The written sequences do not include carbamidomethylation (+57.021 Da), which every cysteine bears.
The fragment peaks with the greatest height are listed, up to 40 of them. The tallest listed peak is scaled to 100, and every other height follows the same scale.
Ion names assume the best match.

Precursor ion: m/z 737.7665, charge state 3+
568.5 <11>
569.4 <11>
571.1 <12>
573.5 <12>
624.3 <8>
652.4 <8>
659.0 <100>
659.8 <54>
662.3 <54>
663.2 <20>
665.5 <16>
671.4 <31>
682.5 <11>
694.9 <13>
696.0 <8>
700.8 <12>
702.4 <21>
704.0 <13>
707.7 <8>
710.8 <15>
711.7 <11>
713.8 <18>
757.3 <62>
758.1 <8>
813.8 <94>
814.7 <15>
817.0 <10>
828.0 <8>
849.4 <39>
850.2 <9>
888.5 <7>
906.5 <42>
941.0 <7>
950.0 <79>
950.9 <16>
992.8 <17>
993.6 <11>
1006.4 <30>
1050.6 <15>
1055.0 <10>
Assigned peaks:
- y12^2, 713.8
- y13^2 +S, 757.3
- y14^2 +I, 813.8
- y15^2 +A, 849.4
- y16^2 +N, 906.5
- y17^2 +S, 950.0
- y18^2 +L, 1006.4
- b7-NH3, 682.5
Ranking:
#1 LSLSNAISTALPLTQLRWVK - 0.90
PTMs: none
Monoisotopic mass: 2210.2787 Da
Error: -0.5 ppm
Matched intensity: 40%
Backbone bonds with an ion: 7 of 19
Protein's organism: Homo sapiens
Order taken from the database: L1-S2, T9-K20

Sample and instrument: This one is from Homo sapiens. Digestion protease: trypsin. Spectra were acquired by CID fragmentation; the instrument was LTQ Orbitrap Elite. Expect fragment mass errors of up to 0.5 m/z.